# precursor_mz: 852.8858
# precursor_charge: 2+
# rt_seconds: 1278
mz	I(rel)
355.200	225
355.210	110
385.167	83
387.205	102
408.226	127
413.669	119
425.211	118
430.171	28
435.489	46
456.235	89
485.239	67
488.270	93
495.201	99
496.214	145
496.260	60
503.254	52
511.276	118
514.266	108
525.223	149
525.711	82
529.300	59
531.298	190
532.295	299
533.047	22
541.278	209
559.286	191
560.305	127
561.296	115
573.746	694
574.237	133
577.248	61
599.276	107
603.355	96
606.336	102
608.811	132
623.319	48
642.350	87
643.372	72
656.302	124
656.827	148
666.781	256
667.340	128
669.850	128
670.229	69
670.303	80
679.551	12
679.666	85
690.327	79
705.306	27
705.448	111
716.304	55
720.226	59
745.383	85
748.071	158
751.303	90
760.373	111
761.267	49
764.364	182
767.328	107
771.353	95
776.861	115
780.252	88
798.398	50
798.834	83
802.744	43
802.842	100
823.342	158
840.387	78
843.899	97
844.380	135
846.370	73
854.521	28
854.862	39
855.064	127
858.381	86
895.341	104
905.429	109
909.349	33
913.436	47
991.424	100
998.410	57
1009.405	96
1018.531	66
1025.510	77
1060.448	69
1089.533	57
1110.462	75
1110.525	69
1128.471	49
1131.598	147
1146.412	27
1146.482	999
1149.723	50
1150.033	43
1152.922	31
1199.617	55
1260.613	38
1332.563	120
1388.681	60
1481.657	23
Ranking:
* VATTWPPEEGAADSHH - strong
PTMs: none
Error: +1.8 ppm
Intensity explained: 32%
Protein: Uncharacterized protein (CHLRE_12g537450v5, A0A2K3D591)
Location: 110-125
What each peak is:
mz,ion
355.20,b4-H2O
495.20,y4
525.22,y10^2+
531.30,a5
541.28,b5-H2O
559.29,b5
573.75,y11^2+
666.78,y12^2+
823.34,y8
844.38,prec-NH3^2+
1128.47,y11-H2O
1146.48,y11
1332.56,y12

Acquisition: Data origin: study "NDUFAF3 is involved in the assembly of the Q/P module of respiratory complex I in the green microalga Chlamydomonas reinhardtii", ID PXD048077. Origin (species): Chlamydomonas reinhardtii. The study asks how mitochondrial complex I, including the ferredoxin bridge and carbonic anhydrase domain, is assembled in Chlamydomonas reinhardtii, focusing on the assembly factor NDUFAF3. Mitochondria from a strain with C-terminally 3xFLAG-tagged NDUFAF3 were used for anti-FLAG immunoprecipitations, compared with wild-type mitochondria. Protein G immunoprecipitations with or without TYKY antibodies were also run, and interacting proteins were identified by mass spectrometry. Sample details: material: purified mitochondria; extract: immunoprecipitation eluate. The enzyme used for digestion was trypsin. Instrument: Q Exactive.